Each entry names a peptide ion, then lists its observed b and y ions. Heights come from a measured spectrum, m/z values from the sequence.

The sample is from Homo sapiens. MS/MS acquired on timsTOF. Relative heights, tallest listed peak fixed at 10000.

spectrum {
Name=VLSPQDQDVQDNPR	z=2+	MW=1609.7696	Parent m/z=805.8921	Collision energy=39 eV
Mass,Abundance,ion
629.300,10000,y5
525.303,6260,b5
640.330,5913,b6
883.416,5391,b8
728.369,5132,y6
501.242,4695,y4
843.396,4087,y7
1311.592,3826,y11
971.454,2610,y8
386.215,2174,y3
1086.481,2087,y9
}

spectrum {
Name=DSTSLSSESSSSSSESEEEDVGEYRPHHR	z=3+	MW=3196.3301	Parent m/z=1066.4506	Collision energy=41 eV
Mass,Abundance,ion
433.231,10000,y6^2
1021.944,8042,y17^2
1304.045,6377,y23^2
1347.561,5942,y24^2
894.369,5288,b9
1152.492,5220,y20^2
697.832,5073,y11^2
978.428,4565,y16^2
1447.619,4492,y26^2
591.262,4275,b6
1260.529,3550,y22^2
504.230,2463,b5
1404.103,2319,y25^2
1196.008,1957,y21^2
}

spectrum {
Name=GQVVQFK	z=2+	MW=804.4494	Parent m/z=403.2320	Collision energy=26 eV
Mass,Abundance,ion
285.156,10000,b3
620.377,7002,y5
659.351,5000,b6
422.240,4143,y3
521.308,3787,y4
294.181,2214,y2
}

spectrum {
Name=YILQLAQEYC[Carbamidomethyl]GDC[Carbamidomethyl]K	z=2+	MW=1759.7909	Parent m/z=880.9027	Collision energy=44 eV
Mass,Abundance,ion
277.155,10000,b2
802.286,9360,y6
639.223,9253,y5
1059.387,7764,y8
390.239,7661,b3
479.192,7339,y4
518.297,7339,b4
702.419,6914,b6
1484.651,6914,y12
1243.508,6704,y10
307.143,5640,y2
931.328,4043,y7
1130.424,2446,y9
631.381,1277,b5
}